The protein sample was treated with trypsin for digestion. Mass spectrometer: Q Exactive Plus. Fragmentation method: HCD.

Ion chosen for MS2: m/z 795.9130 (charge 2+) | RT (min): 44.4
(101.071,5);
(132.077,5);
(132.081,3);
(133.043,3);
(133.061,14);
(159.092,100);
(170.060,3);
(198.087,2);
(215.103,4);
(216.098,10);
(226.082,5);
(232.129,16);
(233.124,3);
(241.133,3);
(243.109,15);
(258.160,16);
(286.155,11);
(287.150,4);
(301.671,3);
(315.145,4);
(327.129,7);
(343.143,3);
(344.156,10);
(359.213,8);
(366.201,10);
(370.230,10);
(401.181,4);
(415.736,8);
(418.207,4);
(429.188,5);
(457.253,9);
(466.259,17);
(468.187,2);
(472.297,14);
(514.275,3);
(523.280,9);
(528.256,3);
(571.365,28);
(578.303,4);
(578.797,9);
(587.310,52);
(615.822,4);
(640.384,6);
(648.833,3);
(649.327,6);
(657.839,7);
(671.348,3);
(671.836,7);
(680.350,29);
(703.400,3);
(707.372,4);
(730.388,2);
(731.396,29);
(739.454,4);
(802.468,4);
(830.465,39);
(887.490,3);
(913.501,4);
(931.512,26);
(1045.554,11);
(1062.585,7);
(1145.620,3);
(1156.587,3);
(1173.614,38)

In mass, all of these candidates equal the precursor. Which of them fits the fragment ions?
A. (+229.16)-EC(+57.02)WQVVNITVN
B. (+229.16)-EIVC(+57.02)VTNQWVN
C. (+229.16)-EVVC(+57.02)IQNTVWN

B

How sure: 99%
Peak assignments:
159.092  imm W
830.465  b5
1173.614  b8
731.396  b4
571.365  b3
931.512  b6
258.160  WV-CO internal
232.129  y2
243.109  NQ internal
133.061  y1
472.297  b2
1045.554  b7
286.155  WV internal
216.098  TN internal
344.156  TNQ internal
359.213  b1
429.188  NQW internal
101.071  imm Q
802.468  a5
913.501  b6-H2O
418.207  y3
287.150  QW-CO internal
315.145  QW internal
401.181  y3-NH3
215.103  y2-NH3
1156.587  b8-NH3
133.043  imm C(cam)
1145.620  a8
703.400  a4
528.256  y4-H2O
198.087  TN-H2O internal